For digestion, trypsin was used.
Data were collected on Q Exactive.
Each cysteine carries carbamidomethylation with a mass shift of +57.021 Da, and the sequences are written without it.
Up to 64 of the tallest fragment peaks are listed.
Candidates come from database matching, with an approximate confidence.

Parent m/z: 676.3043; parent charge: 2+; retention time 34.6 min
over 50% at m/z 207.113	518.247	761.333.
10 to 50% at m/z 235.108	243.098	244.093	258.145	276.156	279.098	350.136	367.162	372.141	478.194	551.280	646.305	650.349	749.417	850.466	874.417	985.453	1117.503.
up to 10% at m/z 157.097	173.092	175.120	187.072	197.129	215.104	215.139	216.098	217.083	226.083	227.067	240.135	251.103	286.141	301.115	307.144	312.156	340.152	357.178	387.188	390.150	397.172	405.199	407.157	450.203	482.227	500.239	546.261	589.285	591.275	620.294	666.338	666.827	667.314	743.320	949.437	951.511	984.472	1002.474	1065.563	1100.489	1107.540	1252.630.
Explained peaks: 276.156 y(2) +EK; 405.199 y(3) +E; 518.247 y(4) +P[Oxidation]; 589.285 y(5) +A; 646.305 y(6) +G; 761.333 y(7) +D; 874.417 y(8) +I; 1002.474 y(9) +Q; 1117.503 y(10) +D; 235.108 b(2) +AY; 350.136 b(3) +D; 478.194 b(4) +Q; 591.275 b(5) +I; 258.145 y(2)-H2O; 387.188 y(3)-H2O; 500.239 y(4)-H2O; 743.320 y(7)-H2O; 984.472 y(9)-H2O; 985.453 y(9)-NH3; 207.113 a(2); 215.104 int. P[Oxidation]E-CO; 216.098 int. DQ-CO; 243.098 int. P[Oxidation]E; 244.093 int. DQ; 251.103 int. YD-CO; 279.098 int. YD; 286.141 int. IDG; 357.178 int. DQI; 372.141 int. P[Oxidation]EE; 407.157 int. YDQ
Peptide call: AYDQIDGAP[Oxidation]EEK, 90%
Mods: oxidation on P9
Formula: C57H86N14O24
Monoisotopic mass: 1350.5939 Da
Matched intensity: 75%
Backbone bonds with an ion: 9 of 11
Residues whose order the peaks leave open: A1-Y2, E11-K12